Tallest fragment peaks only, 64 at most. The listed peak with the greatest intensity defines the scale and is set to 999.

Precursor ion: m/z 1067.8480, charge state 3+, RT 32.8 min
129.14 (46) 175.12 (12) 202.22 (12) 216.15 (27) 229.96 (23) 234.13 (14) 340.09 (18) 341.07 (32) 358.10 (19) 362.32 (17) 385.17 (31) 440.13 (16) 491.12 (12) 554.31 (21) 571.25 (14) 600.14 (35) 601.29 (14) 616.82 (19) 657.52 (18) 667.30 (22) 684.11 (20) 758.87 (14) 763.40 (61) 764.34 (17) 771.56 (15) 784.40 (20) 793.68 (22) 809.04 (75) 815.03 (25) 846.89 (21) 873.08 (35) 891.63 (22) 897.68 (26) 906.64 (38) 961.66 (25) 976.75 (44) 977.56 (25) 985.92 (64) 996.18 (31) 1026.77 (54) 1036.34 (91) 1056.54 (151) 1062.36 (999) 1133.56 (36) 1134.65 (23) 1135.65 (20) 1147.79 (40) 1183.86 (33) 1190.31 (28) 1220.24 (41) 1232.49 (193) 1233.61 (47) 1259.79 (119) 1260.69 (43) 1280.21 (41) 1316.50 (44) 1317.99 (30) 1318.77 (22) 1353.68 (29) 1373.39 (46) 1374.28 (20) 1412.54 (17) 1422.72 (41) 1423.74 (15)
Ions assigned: y7 763.40 | y10 1036.34 | y12 1232.49 | y16(2+) 809.04 | y17(2+) 873.08 | y22(2+) 1147.79 | y24(2+) 1259.79 | y27(2+) 1422.72 | b2 229.96 | b5 571.25 | b16(2+) 906.64 | b23(2+) 1220.24 | y2-H2O 216.15 | b3-NH3 341.07 | b5-NH3 554.31 | b10-NH3 1133.56 | b12-NH3 1353.68 | y7 isotope 764.34 | b10-NH3 isotope 1134.65 | y12 isotope 1233.61
Candidates, best first:
* QTQVNISHLEGYSKPEGTPVSADGSQEQSK [0.99]
Calculated monoisotopic mass: 3200.5222 Da
Bond coverage: 11 of 29
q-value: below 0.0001
Protein match: Centrosome-associated protein ALMS1 (Alms1, Q8K4E0)
Residues: 2290-2319
Precursor neutral mass: 3200.522 Da
Residues whose order the peaks leave open: Q1-T2, V4-N5, S7-H8, L9-S13, P15-E16, G17-T18, P19-V20, S21-D23, G24-K30

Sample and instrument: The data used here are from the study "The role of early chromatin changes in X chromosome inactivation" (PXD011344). The origin of the sample is Mus musculus. The sample: strain: TX1072 female embryonic stem cell line or derived clone; material: embryonic stem cell nuclear extract; extract: anti-FLAG immunoprecipitation, on-bead digest. Enzyme used for proteolysis: trypsin. Note that the data were acquired on Orbitrap Fusion with HCD fragmentation. Fragment m/z values are accurate only to about 0.5.